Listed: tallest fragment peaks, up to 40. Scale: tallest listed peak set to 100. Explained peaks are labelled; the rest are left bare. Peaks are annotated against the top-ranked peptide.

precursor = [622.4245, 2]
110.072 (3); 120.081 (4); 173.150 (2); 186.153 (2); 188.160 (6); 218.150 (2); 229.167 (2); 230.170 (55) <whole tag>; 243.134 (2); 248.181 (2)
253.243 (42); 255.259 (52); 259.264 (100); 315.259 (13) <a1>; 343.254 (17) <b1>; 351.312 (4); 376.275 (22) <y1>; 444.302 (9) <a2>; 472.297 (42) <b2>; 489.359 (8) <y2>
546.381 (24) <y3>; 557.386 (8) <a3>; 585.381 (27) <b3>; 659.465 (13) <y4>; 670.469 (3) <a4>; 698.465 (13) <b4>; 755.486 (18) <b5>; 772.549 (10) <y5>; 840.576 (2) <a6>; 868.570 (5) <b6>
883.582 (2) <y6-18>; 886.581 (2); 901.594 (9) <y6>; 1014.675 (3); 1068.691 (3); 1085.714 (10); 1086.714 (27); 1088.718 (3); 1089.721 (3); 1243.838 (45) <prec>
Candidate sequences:
* (tmt)-IEILGLK(tmt)	tentative
* (tmt)-IEILLGK(tmt)	speculative
The peaks leave doubt about the order of one residue pair.
Neutral mass: 1242.834 Da

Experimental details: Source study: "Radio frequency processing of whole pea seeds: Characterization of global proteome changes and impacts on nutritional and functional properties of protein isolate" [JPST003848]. The sample material stems from Lathyrus oleraceus subsp. oleraceus. Experimental condition: material: seed protein isolate. The protease used was trypsin. Spectrometer: Q Exactive.